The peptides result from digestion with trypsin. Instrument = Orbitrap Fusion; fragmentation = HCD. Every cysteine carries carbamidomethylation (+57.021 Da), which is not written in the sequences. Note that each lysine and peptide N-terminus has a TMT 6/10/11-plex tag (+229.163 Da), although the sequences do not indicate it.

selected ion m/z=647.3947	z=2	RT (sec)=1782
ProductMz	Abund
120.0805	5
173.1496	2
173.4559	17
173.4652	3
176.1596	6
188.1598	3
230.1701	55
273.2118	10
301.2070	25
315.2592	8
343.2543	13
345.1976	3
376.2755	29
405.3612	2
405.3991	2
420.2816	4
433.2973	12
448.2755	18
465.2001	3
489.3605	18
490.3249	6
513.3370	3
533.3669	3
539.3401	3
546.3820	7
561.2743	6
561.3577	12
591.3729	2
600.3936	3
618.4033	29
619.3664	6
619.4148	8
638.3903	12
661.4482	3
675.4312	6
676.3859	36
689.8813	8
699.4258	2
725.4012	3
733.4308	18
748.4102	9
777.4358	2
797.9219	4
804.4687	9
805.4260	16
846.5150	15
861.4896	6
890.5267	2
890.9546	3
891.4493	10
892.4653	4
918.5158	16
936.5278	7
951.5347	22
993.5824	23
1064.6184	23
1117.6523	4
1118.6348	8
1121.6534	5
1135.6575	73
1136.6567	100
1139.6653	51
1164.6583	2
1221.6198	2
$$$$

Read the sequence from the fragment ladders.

Neutral mass 1292.775 Da (precursor m/z 647.3947, 2+).

y series | from C-terminus | start H2O + H+ (19.018):
y1 376.2755: +357.2577 = K(+229.16)
y2 489.3605: +113.0850 = L/I
y3 618.4033: +129.0428 = E
y4 733.4308: +115.0275 = D
y5 846.5150: +113.0842 = L/I
y6 993.5824: +147.0674 = F
MH+ - last y ion: 300.20 = A with the terminal +229.16

The b series is read from the N-terminus and starts from a proton (1.007):
b1 301.2070: +300.1997 = A with the terminal +229.16
b2 448.2755: +147.0685 = F
b3 561.3577: +113.0822 = L/I
b4 676.3859: +115.0282 = D
b5 805.4260: +129.0401 = E
b6 918.5158: +113.0898 = L/I
The last b ion falls 357.26 short of MH+ minus water, which corresponds to K(+229.16)

The spectrum matches AFLDELK, whose calculated mass is 1292.775 Da. The mass differences alone cannot distinguish L from I.

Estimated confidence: 0.99
Assignments: 230.17 [intact tag] | 676.39 [b4] | 376.28 [y1] | 618.40 [y3] | 301.21 [b1] | 993.58 [y6] | 489.36 [y2] | 733.43 [y4] | 448.28 [b2] | 805.43 [b5] | 918.52 [b6] | 846.52 [y5] | 638.39 [precursor-H2O²⁺] | 561.36 [b3] | 273.21 [a1] | 120.08 [immonium F] | 420.28 [a2] | 533.37 [a3] | 600.39 [y3-H2O] | 777.44 [a5]